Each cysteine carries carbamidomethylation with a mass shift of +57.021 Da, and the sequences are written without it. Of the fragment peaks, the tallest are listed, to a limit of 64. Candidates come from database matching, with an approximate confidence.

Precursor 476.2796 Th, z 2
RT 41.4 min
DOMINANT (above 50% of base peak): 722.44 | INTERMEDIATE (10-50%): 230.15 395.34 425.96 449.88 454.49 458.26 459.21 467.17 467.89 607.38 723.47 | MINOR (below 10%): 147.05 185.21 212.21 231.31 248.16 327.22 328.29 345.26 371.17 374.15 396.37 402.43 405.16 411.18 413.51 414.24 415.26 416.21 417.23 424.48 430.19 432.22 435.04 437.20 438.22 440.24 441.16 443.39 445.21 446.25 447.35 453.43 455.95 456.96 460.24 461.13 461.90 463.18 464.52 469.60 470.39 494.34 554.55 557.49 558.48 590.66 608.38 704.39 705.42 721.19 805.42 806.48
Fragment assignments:
m/z 147.05: y1
m/z 248.16: y2
m/z 395.34: y3
m/z 494.34: y4
m/z 607.38: y5
m/z 722.44: y6
m/z 425.96: y7++
m/z 230.15: b2
m/z 345.26: b3
m/z 458.26: b4
m/z 557.49: b5
m/z 805.42: b7
m/z 212.21: b2-H2O
m/z 327.22: b3-H2O
m/z 440.24: b4-H2O
m/z 467.17: precursor-H2O++
m/z 396.37: y3 iso1
m/z 459.21: b4 iso1
m/z 608.38: y5 iso1
m/z 723.47: y6 iso1
m/z 806.48: b7 iso1
Peptide call: TKDLVFTK (99%)
Calculated mass: 950.5437 Da | Error: +1.0 ppm | Matched intensity: 64% | Bond coverage: 7 of 7 | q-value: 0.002 | Species: Borreliella burgdorferi | Neutral mass: 950.545 Da | Order not fixed by the main ion series: none

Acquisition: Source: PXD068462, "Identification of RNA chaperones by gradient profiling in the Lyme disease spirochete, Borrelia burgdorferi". Organism of origin: Borreliella burgdorferi. Recorded for this sample: run type: fraction series; strain: B31-5A4; material: cell lysate; medium: BSK-II medium; extract: glycerol gradient 10-40% fraction; fraction: fraction 2. Digestion: trypsin. Instrument and fragmentation method: LTQ Orbitrap Velos, CID. MS2 resolution: low (0.5 m/z tolerance).